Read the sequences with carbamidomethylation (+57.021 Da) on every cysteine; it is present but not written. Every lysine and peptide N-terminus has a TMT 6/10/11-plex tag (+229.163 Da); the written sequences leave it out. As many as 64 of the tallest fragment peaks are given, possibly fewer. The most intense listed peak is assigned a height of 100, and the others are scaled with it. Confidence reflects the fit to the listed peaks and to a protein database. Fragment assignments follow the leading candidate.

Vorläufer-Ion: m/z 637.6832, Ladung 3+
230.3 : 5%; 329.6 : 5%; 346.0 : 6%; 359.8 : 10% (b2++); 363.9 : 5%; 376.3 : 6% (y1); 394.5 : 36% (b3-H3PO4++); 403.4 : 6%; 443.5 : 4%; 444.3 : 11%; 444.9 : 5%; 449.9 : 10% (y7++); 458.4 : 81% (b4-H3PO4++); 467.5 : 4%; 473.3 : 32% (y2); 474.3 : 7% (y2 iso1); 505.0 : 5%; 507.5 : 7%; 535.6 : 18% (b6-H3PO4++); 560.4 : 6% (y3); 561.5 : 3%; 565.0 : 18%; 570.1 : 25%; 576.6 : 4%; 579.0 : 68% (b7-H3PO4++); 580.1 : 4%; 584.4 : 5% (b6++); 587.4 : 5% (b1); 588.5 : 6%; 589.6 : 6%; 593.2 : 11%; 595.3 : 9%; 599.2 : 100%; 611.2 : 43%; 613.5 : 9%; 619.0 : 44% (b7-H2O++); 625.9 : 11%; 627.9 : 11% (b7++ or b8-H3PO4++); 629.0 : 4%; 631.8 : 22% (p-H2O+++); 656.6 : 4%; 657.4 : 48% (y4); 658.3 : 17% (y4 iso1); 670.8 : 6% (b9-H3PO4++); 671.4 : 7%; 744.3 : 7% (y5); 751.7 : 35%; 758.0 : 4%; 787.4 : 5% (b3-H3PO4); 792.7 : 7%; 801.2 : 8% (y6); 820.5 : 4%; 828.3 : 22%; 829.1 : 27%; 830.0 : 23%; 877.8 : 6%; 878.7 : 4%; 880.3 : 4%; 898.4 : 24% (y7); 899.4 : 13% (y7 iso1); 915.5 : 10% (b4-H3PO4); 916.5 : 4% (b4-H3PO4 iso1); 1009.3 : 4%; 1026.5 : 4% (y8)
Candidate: KMS[+79.9663]QPGSPSPK
How sure: confident, 99%
PTMs: phosphorylation on S3 | Share of listed intensity explained: 52% | Species: Homo sapiens | Precursor neutral mass: 1910.028 Da | Stretches of unproven order: none

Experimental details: Sample source (organism): Homo sapiens. The sample: strain: HEK293T; material: cells; extract: phosphopeptide enrichment (Fe-NTA); fraction: 1. Digestion: trypsin. The mass spectrometer used was Orbitrap Fusion Lumos, with CID as the fragmentation method. Fragment m/z values are accurate only to about 0.5.